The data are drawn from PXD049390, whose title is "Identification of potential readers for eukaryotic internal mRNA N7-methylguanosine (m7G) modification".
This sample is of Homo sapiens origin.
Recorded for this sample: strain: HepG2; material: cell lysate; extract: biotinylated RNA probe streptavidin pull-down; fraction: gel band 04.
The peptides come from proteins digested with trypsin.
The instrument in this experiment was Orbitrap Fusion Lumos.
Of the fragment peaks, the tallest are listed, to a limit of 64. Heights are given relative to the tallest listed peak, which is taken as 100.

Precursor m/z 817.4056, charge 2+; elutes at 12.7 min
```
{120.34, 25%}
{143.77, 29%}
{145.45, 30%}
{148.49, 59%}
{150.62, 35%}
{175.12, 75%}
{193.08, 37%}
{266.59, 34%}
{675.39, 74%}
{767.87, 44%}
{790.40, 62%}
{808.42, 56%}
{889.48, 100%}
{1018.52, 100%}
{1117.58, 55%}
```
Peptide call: VGGTSDVEVN[Deamidated]EKKDR
How sure: 95%
Calculated monoisotopic mass: 1632.7955 Da
Precursor mass error: +0.7 ppm
Explained intensity: 63%
Cleavages seen: 7 of 14
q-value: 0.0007
Taxon: Homo sapiens
Precursor neutral mass: 1632.797 Da
Fragment assignments:
y1	175.12
y5	675.39
y6	790.40
y7	889.48
y8	1018.52
y9	1117.58
y14²⁺	767.87